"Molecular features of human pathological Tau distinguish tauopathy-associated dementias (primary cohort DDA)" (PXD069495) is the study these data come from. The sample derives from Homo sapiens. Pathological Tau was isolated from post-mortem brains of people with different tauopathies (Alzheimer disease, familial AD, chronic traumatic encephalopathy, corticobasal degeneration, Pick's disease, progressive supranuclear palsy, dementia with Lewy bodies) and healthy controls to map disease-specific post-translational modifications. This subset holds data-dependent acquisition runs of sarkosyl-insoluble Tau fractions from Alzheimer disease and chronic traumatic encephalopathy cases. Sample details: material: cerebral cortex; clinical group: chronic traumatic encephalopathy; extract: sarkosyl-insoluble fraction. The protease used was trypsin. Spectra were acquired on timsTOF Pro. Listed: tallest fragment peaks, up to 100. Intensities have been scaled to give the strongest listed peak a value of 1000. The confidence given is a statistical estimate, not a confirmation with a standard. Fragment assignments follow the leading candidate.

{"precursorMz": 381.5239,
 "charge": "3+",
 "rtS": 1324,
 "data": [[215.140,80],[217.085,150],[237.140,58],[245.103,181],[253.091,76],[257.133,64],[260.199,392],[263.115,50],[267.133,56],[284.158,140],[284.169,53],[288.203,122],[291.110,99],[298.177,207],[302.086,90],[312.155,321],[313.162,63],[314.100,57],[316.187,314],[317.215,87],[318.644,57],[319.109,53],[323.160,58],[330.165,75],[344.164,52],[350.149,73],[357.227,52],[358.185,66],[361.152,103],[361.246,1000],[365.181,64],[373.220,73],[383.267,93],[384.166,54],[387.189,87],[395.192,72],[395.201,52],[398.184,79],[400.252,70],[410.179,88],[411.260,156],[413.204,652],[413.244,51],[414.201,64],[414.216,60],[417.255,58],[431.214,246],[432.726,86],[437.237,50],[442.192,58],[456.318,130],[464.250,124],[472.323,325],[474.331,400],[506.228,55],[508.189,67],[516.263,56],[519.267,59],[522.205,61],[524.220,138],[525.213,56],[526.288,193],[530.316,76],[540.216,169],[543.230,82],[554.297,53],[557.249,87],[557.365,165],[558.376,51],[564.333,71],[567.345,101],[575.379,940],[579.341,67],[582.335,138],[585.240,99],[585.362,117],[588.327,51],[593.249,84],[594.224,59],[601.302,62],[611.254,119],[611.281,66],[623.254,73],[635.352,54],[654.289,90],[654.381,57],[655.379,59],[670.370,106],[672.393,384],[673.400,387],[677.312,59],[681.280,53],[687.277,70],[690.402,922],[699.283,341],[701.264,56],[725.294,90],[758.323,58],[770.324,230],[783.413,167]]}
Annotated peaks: no assignments
Proposed sequence: no reliable match
Measured neutral mass: 1141.550 Da